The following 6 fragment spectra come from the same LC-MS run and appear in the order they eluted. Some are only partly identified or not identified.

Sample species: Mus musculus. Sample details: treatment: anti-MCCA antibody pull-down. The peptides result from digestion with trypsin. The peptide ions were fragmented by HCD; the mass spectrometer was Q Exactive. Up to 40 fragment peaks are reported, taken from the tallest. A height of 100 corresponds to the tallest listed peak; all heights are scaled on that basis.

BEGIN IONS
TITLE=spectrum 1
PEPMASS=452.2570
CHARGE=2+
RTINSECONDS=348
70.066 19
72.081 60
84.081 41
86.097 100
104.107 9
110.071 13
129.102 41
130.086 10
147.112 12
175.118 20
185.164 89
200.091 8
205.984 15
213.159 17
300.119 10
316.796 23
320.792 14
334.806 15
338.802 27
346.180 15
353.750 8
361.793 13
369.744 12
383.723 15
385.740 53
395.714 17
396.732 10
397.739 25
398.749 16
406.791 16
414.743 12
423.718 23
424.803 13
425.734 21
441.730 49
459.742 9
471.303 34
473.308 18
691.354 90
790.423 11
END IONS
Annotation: {"175.118": "y1 +R", "471.303": "y4 +PAK", "691.354": "y6 +GM(diox)", "346.180": "y6++", "790.423": "y7 +V", "395.714": "y7++", "213.159": "b2 +LV", "185.164": "a2", "70.066": "immonium P", "72.081": "immonium V", "84.081": "immonium K-NH3", "86.097": "immonium L/I"}
Proposed sequence: LVGM(diox)PAKR
ID confidence: 0.90
Calculated monoisotopic mass: 902.5008 Da
Explained intensity: 50%
Organism: Mus musculus
Order not shown by the fragments: G3-M4, P5-K7

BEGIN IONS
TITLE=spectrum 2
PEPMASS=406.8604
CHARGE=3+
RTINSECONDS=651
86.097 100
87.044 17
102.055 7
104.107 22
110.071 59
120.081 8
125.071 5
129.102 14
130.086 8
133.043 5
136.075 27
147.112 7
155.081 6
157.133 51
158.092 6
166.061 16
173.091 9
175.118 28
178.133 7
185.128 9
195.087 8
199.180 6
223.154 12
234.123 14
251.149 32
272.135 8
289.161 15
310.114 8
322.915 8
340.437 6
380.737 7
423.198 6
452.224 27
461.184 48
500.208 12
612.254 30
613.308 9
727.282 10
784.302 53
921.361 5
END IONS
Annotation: {"175.118": "y1 +R", "289.161": "y2 +N", "452.224": "y3 +Y", "612.254": "y4 +C(cam)", "727.282": "y5 +N(deam)", "784.302": "y6 +G", "921.361": "y7 +H", "461.184": "y7++", "185.128": "b2 +AL", "158.092": "y1-NH3", "272.135": "y2-NH3", "157.133": "a2", "195.087": "HG internal", "223.154": "LH-CO internal", "251.149": "LH internal", "310.114": "HGN(deam) internal", "423.198": "LHGN(deam) internal", "86.097": "immonium L/I", "110.071": "immonium H", "133.043": "immonium C(cam)", "136.075": "immonium Y"}
Proposed sequence: ALLHGN(deam)C(cam)YNR
ID confidence: 0.99
Calculated monoisotopic mass: 1217.5611 Da
Explained intensity: 75%
Organism: Mus musculus
Order not shown by the fragments: A1-L2

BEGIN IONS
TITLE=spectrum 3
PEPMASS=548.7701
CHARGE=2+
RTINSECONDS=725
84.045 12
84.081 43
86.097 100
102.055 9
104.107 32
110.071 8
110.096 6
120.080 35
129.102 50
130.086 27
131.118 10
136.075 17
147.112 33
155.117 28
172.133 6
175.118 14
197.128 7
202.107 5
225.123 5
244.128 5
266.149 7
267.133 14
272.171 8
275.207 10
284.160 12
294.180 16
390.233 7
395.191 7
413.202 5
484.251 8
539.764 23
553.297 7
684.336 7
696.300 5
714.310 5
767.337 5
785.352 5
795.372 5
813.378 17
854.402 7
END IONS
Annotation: {"147.112": "y1 +K", "294.180": "y2 +F", "553.297": "y5 +TSA", "684.336": "y6 +M", "813.378": "y7 +E", "284.160": "b2 +(+26)-EK", "413.202": "b3 +E", "129.102": "y1-H2O", "130.086": "y1-NH3", "795.372": "y7-H2O", "266.149": "b2-H2O", "267.133": "b2-NH3", "395.191": "b3-H2O", "714.310": "b6-H2O", "785.352": "b7-H2O", "539.764": "p-H2O++", "84.045": "immonium E-H2O", "84.081": "immonium K-NH3", "102.055": "immonium E", "120.080": "immonium F"}
Proposed sequence: (+26)-EKEMTSAFK
ID confidence: 0.85
Calculated monoisotopic mass: 1095.5270 Da
Explained intensity: 54%
Organism: Mus musculus
Order not shown by the fragments: E1-K2, T5-A7

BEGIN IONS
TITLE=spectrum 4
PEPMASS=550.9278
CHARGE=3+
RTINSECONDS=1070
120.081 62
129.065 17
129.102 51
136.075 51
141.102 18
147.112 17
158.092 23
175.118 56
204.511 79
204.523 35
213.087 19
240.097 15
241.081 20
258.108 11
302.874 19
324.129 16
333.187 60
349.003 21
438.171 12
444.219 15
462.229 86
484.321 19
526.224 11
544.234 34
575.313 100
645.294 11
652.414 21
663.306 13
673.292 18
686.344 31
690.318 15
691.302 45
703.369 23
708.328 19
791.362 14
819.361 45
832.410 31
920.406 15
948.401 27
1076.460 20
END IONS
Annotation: {"175.118": "y1 +R", "333.187": "y3 +SA", "462.229": "y4 +E", "575.313": "y5 +L", "703.369": "y6 +Q", "832.410": "y7 +E", "544.234": "b4", "691.302": "b5 +F", "819.361": "b6 +Q", "948.401": "b7 +E", "1076.460": "b8 +Q", "158.092": "y1-NH3", "444.219": "y4-H2O", "686.344": "y6-NH3", "241.081": "b2-H2O", "526.224": "b4-H2O", "673.292": "b5-H2O", "663.306": "a5", "791.362": "a6", "920.406": "a7", "240.097": "QE-H2O internal", "258.108": "QE internal", "120.081": "immonium F"}
Proposed sequence: (ac)-SEREFQEQLESAR
ID confidence: 0.90
Calculated monoisotopic mass: 1649.7645 Da
Explained intensity: 64%
Organism: Mus musculus
Order not shown by the fragments: S1-E4, S11-A12

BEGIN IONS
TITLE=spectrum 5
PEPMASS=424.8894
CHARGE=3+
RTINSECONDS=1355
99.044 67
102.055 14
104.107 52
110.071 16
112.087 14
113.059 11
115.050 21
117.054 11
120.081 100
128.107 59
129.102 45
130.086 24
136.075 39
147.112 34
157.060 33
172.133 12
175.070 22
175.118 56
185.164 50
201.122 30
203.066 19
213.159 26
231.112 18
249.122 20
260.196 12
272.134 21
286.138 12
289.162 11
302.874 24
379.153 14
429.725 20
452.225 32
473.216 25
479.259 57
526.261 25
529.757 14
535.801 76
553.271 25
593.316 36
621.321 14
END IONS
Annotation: none
Proposed sequence: none found

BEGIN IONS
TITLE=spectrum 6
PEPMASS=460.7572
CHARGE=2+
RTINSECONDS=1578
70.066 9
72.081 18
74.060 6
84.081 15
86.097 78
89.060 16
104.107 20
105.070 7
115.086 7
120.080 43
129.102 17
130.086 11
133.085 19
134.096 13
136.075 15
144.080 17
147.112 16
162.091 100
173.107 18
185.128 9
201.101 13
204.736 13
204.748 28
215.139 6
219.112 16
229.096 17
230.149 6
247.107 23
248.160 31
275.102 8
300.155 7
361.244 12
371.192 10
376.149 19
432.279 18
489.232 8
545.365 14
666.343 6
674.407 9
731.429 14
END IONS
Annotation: {"147.112": "y1 +K", "248.160": "y2 +T", "361.244": "y3 +L", "432.279": "y4 +A", "545.365": "y5 +L", "674.407": "y6 +E", "731.429": "y7 +G", "247.107": "b2 +(ac)-FG", "376.149": "b3 +E", "489.232": "b4 +L", "129.102": "y1-H2O", "130.086": "y1-NH3", "230.149": "y2-H2O", "229.096": "b2-H2O", "162.091": "a1", "219.112": "a2", "185.128": "LA internal", "215.139": "LT internal", "300.155": "GEL internal", "371.192": "GELA internal", "74.060": "immonium T", "84.081": "immonium K-NH3", "86.097": "immonium L/I", "120.080": "immonium F"}
Proposed sequence: (ac)-FGELALTK
ID confidence: 0.90
Calculated monoisotopic mass: 919.5015 Da
Explained intensity: 69%
Organism: Mus musculus
Order not shown by the fragments: none